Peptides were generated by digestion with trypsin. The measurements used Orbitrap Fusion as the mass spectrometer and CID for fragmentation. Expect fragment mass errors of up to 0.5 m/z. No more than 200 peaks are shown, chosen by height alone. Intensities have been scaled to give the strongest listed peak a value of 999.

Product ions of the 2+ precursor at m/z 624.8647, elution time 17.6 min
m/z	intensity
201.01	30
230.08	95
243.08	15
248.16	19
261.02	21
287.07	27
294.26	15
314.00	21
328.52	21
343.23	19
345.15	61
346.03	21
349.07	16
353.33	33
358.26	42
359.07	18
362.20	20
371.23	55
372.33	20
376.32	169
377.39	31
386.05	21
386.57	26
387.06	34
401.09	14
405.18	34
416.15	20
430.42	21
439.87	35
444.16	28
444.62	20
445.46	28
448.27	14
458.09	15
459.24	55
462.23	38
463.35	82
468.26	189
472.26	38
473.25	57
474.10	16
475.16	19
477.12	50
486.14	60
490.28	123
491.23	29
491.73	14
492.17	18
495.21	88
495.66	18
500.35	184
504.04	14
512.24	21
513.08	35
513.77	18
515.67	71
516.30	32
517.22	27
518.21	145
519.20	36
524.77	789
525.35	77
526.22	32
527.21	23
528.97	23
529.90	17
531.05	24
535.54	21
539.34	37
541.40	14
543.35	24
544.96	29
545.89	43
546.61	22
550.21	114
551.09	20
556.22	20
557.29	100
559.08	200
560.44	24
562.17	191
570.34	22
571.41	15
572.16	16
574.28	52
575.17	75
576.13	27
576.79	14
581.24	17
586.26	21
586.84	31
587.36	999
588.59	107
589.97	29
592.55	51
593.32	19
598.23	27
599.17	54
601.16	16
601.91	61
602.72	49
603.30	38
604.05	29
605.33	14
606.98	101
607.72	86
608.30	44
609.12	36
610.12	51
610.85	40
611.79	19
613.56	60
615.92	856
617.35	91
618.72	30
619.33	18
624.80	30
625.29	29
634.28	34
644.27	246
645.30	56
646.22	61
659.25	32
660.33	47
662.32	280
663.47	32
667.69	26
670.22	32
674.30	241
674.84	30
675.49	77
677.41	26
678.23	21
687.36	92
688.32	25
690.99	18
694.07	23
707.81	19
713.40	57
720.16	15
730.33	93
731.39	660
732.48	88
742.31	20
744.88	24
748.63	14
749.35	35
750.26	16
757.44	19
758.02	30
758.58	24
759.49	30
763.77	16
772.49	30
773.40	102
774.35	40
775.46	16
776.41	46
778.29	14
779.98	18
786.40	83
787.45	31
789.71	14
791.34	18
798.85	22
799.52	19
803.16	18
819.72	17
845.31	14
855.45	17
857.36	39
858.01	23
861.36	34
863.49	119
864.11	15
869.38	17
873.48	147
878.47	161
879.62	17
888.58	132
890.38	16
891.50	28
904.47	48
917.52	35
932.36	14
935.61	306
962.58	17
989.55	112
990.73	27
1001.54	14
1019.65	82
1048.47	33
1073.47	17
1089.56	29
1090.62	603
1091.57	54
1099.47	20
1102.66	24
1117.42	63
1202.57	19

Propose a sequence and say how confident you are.
TVIGFGSPNK[TMT6plex] (prob. 0.99)

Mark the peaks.
201.01 -> b2, 358.26 -> y1-H2O, 371.23 -> b4, 372.33 -> b4 iso1, 376.32 -> y1, 377.39 -> y1 iso1, 468.26 -> y7++, 472.26 -> y2-H2O, 473.25 -> y2-NH3, 474.10 -> y2-NH3 iso1, 490.28 -> y2, 491.23 -> y2 iso1, 500.35 -> b5-H2O, 518.21 -> b5, 519.20 -> b5 iso1, 524.77 -> y8++, 557.29 -> b6-H2O, 570.34 -> y3-NH3, 587.36 -> y3, 615.92 -> prec-H2O++, 644.27 -> b7-H2O, 645.30 -> b7-H2O iso1, 662.32 -> b7, 663.47 -> b7 iso1, 674.30 -> y4, 713.40 -> y5-H2O, 731.39 -> y5, 732.48 -> y5 iso1, 873.48 -> b9, 878.47 -> y6, 879.62 -> y6 iso1, 917.52 -> y7-H2O, 935.61 -> y7

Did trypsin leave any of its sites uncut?
Missed cleavages: none.